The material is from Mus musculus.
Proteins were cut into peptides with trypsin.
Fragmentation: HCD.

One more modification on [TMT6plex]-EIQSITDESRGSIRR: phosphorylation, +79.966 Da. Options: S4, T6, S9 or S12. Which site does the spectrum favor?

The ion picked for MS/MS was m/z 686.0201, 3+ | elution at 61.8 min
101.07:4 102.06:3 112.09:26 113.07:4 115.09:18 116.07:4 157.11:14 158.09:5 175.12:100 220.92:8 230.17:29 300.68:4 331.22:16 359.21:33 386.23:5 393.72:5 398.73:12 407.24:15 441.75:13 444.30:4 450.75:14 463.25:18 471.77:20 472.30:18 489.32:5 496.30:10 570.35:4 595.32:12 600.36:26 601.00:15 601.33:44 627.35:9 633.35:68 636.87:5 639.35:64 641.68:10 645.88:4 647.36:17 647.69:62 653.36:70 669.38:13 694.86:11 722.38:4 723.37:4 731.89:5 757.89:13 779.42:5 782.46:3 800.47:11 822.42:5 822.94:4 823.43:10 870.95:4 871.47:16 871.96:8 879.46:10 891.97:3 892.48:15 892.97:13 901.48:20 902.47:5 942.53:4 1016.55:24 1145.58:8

S12, not S9, is consistent with b10²⁺ at 694.86 and b11²⁺ at 723.37. Evidence: b10²⁺ at 694.86, b7 at 1016.55 and b8 at 1145.58. Fits S12. Does not fit T6. The assignment to S12 agrees with b10²⁺ at 694.86, b5 at 800.47 and b7 at 1016.55, while the assignment to S4 does not. Assigned site S12: [TMT6plex]-EIQSITDESRGS[Phospho]IRR.

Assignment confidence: 98%
Fragment matches: 175.12 (y1), 331.22 (y2), 444.30 (y3), 359.21 (b1), 472.30 (b2), 600.36 (b3), 800.47 (b5), 1016.55 (b7), 1145.58 (b8), 694.86 (b10²⁺), 723.37 (b11²⁺), 157.11 (y1-H2O), 158.09 (y1-NH3), 570.35 (y5-H3PO4), 407.24 (y7-H3PO4²⁺), 942.53 (y8-H3PO4), 471.77 (y8-H3PO4²⁺), 669.38 (b4-H2O), 782.46 (b5-H2O), 757.89 (b12-H3PO4²⁺), 892.48 (b14-H3PO4²⁺), 653.36 (parent-H3PO4³⁺), 101.07 (imm Q), 102.06 (imm E), 112.09 (imm R-NH3), 230.17 (tag ion)